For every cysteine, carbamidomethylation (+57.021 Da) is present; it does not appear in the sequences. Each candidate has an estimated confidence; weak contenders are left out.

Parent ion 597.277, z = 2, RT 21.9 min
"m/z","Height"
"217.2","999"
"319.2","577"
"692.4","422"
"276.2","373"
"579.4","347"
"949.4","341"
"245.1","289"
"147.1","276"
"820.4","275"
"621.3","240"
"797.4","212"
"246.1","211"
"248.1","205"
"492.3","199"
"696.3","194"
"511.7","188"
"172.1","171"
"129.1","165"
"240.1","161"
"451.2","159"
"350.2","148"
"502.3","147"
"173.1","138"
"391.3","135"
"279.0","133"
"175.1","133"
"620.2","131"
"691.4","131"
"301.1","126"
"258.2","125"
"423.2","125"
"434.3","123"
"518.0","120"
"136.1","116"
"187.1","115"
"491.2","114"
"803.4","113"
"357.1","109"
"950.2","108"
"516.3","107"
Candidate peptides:
#1 MLEQAETN(deam)TR [confident]
Modifications: deamidation on N8; Formula: C47H80N14O20S; Matched intensity: 46%; Order taken from the database: M1-L2
Annotation:
- 175.1: y1 +R
- 276.2: y2 +T
- 391.3: y3 +N(deam)
- 492.3: y4 +T
- 621.3: y5 +E
- 692.4: y6 +A
- 820.4: y7 +Q
- 949.4: y8 +E
- 245.1: b2 +ML
- 502.3: b4 +EQ
- 803.4: b7 +AET
- 258.2: y2-H2O
- 217.2: a2
- 950.2: y8 13C

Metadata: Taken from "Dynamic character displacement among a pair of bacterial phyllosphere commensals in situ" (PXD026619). Species in the dataset: Rhizobium sp. Leaf68 and Sphingomonas sp. Leaf257. Cell pellets lysed in urea with sonication, reduced, alkylated, trypsin digested, C18 desalted; analysed by nanoUPLC on Orbitrap Fusion Tribrid, 3% ACN/0.1% FA resolubilization. Peptides were generated by digestion with trypsin. The fragmentation method was HCD, and the measurements were made on Orbitrap Fusion. Expect fragment mass errors of up to 0.5 m/z.